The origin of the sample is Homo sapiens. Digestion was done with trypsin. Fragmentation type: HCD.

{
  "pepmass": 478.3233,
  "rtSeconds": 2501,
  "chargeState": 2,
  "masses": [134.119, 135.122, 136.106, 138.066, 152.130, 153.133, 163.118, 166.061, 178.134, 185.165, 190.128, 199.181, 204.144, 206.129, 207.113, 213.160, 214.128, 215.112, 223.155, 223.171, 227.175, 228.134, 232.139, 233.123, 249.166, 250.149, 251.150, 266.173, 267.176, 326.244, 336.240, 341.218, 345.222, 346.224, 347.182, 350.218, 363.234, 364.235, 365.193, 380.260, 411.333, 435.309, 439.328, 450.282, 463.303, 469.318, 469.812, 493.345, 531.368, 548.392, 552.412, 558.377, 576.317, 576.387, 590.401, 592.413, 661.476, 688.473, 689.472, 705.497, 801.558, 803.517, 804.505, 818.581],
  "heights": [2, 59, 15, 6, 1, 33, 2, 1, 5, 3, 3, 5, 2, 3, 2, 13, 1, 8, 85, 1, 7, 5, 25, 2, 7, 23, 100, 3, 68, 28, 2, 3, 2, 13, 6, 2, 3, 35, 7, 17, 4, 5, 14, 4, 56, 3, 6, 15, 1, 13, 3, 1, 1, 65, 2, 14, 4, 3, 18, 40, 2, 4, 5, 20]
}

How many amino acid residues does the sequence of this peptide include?
It contains 8 residues.

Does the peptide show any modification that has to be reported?
Yes; a heavy SILAC label on K8.

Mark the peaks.
  153.13 y1
  267.18 y2
  380.26 y3
  493.35 y4
  592.41 y5
  705.50 y6
  818.58 y7
  251.15 b2
  364.24 b3
  463.30 b4
  576.39 b5
  689.47 b6
  803.52 b7
  135.12 y1-H2O
  136.11 y1-NH3
  249.17 y2-H2O
  250.15 y2-NH3
  363.23 y3-NH3
  688.47 y6-NH3
  801.56 y7-NH3
  346.22 b3-H2O
  558.38 b5-H2O
  223.16 a2
  336.24 a3
  435.31 a4
  548.39 a5
  661.48 a6
  469.32 precursor-H2O^2
  469.81 precursor-NH3^2
  185.17 IV-CO internal
  199.18 LI-CO internal
  213.16 IV internal
  227.18 LI internal
  228.13 IN internal
  326.24 LIV internal
  341.22 LIN internal
  439.33 LIVL internal

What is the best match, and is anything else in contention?
HLIVLINK[Label:13C(6)]
Confidence: 99%

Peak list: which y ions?
y1, y2, y3, y4, y5, y6 and y7.